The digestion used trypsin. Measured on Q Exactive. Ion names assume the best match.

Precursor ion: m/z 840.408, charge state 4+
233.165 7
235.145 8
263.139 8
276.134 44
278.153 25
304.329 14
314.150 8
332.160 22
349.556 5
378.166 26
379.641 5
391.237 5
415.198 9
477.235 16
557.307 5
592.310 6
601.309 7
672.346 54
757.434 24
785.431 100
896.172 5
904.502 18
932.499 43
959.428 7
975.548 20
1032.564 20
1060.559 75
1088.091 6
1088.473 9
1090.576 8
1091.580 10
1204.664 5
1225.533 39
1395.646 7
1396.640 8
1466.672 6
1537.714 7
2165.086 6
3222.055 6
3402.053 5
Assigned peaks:
* 785.431 = b7
* 1060.559 = b9
* 672.346 = b6
* 276.134 = internal-FQ
* 932.499 = b8
* 1225.533 = y10
* 278.153 = y2
* 757.434 = a7
* 332.160 = internal-PSF
* 1032.564 = a9
* 904.502 = a8
* 1088.473 = y9
* 314.150 = internal-PSF-H2O
* 1396.640 = y12 iso1
* 959.428 = y8
* 601.309 = b5
* 1395.646 = y12
* 1537.714 = y14
* 1466.672 = y13
* 592.310 = y5
* 391.237 = y3
Call: FRAPEALFQPSFLGMEAAGIHETCYNSIMK
Estimated confidence: good
Bond coverage: 14 of 29
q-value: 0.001
Residues whose order the peaks leave open: F1-E5, P10-E16, G19-I20, T23-Y25, N26-S27, M29-K30